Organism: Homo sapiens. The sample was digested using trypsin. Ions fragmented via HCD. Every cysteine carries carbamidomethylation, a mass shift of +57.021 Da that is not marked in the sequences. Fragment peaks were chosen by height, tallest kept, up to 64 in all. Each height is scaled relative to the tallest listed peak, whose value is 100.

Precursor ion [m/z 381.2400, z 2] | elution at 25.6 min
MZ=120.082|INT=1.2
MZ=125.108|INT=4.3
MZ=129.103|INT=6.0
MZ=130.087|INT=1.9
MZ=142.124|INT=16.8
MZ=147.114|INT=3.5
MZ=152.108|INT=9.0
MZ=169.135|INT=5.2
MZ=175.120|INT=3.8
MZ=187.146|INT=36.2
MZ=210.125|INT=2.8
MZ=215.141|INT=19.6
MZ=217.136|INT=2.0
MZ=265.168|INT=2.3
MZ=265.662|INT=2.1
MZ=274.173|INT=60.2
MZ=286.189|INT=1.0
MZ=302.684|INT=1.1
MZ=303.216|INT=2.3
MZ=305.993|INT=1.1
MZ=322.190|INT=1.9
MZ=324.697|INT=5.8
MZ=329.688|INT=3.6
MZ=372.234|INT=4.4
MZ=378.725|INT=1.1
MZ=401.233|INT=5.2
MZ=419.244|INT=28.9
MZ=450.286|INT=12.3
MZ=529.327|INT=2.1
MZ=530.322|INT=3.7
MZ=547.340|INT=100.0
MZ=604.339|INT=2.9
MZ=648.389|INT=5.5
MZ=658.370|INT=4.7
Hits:
1) LTPFRK	tentative, 50%
2) ITPFRK	tentative, 50%
The sequence fits with Ile and with Leu.
Observed mass: 760.465 Da
Peak labels under the best match: imm. F at 120.08, y1-H2O at 129.10, y1-NH3 at 130.09, y1 at 147.11, a2 at 187.15, b2 at 215.14, y4-NH3(2+) at 265.66, y4(2+) at 274.17, y2-NH3 at 286.19, y2 at 303.22, y5(2+) at 324.70, parent-H2O(2+) at 372.23, internal-PFR at 401.23, y3 at 450.29, y4-H2O at 529.33, y4 at 547.34, y5 at 648.39